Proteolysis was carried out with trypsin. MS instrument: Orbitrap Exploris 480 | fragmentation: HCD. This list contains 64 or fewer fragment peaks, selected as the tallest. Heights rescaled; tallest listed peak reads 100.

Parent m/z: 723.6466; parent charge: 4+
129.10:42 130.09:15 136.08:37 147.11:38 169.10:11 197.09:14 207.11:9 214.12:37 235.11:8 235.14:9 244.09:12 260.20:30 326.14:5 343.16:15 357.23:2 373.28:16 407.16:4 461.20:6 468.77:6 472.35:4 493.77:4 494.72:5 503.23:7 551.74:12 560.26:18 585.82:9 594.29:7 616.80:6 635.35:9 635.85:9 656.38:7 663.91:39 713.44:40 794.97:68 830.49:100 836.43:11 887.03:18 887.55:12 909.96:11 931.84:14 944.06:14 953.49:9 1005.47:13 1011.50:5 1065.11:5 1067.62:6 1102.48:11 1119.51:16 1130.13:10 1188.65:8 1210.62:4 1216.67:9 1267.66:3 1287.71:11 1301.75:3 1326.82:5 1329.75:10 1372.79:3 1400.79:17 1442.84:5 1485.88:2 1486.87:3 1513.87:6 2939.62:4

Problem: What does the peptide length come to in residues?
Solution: The peptide is 25 residues long.

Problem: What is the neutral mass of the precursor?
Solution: 2890.557 Da; that is (m/z − 1.00728) times 4.

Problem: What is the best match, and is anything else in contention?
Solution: VNEYKENQNIAYVSLRPAQTTVLIK
Posterior probability: 99%

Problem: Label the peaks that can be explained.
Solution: 129.10 is y1-H2O; 130.09 is y1-NH3; 136.08 is imm. Y; 147.11 is y1; 169.10 is PA internal; 197.09 is b2-NH3; 207.11 is AY-CO internal; 214.12 is b2; 235.11 is AY internal; 244.09 is NE internal; 260.20 is y2; 326.14 is b3-NH3; 343.16 is b3; 357.23 is SLR internal; 373.28 is y3; 407.16 is NEY internal; 472.35 is y4; 494.72 is b8-NH3++; 503.23 is b8++; 551.74 is b9-NH3++; 560.26 is b9++; 616.80 is b10++; 663.91 is y12++; 713.44 is y13++; 794.97 is y14++; 830.49 is y15++; 887.03 is y16++; 944.06 is y17++; 1005.47 is b8; 1065.11 is y19++; 1102.48 is b9-NH3; 1119.51 is b9; 1210.62 is b21++; 1326.82 is y12